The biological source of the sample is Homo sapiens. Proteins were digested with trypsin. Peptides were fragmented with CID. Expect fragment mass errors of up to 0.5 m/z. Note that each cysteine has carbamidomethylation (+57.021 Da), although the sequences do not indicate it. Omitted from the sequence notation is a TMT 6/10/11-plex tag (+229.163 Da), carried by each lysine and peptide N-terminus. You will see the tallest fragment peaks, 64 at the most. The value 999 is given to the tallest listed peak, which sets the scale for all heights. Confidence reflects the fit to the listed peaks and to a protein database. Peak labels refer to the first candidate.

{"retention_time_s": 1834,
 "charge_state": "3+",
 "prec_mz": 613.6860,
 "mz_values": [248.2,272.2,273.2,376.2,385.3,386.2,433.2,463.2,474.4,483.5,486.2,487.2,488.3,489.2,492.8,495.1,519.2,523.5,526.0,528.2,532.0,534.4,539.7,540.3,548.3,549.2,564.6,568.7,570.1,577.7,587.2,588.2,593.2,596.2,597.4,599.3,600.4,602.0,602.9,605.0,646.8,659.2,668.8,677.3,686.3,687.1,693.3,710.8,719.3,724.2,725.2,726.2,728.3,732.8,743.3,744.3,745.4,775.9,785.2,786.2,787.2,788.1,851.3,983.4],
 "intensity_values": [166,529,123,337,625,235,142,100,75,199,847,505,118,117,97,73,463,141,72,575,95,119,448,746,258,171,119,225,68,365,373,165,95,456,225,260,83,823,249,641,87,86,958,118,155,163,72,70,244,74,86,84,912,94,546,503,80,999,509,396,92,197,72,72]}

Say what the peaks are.
y2 272.2; y3 385.3; y4 486.2; y5 599.3; y6 686.3; y7 743.3; y10++ 528.2; b3 587.2; b7 983.4; b9++ 577.7; b11++ 677.3; b12++ 728.3; b8-H2O++ 539.7; y3 isotope 386.2; b3 isotope 588.2; y5 isotope 600.4

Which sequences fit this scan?
* EEVPTPTLGSITIPR, very strong, 99%

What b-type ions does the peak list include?
b3, b7, b9, b11 and b12.